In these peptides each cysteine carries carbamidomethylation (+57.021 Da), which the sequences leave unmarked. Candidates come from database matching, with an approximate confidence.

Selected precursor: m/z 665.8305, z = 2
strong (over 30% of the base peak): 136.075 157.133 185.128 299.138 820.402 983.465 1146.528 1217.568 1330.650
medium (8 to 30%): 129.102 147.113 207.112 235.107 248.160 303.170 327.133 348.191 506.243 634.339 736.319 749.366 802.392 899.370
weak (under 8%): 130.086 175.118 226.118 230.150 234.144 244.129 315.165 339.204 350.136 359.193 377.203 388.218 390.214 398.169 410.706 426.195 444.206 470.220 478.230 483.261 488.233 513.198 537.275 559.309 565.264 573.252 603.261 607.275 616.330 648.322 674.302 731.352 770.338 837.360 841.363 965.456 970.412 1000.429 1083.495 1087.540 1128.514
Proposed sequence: LAYYADKEETK
Conf.: confident
Molecular formula: C60H91N13O21
Mass error: +0.9 ppm
Explained intensity: 88%
Cleavages seen: 10 of 10
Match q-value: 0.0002
Observed mass: 1329.646 Da
Residues the ladder does not order: none
Peak identities: y1-H2O = 129.102, y1-NH3 = 130.086, immonium Y = 136.075, y1 = 147.113, a2 = 157.133, b2 = 185.128, internal-AY-CO = 207.112, y2-H2O = 230.150, internal-AY = 235.107, internal-DK = 244.129, y2 = 248.160, internal-YY-CO = 299.138, internal-ADK = 315.165, internal-YY = 327.133, b3 = 348.191, internal-YAD = 350.136, y3-H2O = 359.193, y3 = 377.203, internal-AYY = 398.169, y7^2 = 410.706, internal-ADKE = 444.206, internal-YADK = 478.230, y4-H2O = 488.233, y4 = 506.243, internal-YYAD = 513.198, y5-H2O = 616.330, y5 = 634.339, y6-H2O = 731.352, y6 = 749.366, y7-H2O = 802.392, y7 = 820.402, y8-H2O = 965.456, y8 = 983.465, b9 = 1083.495, y9-H2O = 1128.514, y9 = 1146.528, y10 = 1217.568, precursor = 1330.650

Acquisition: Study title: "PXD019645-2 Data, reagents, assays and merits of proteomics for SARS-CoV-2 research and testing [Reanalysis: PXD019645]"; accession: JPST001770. Cleavage enzyme: trypsin. Run on Orbitrap Fusion Lumos.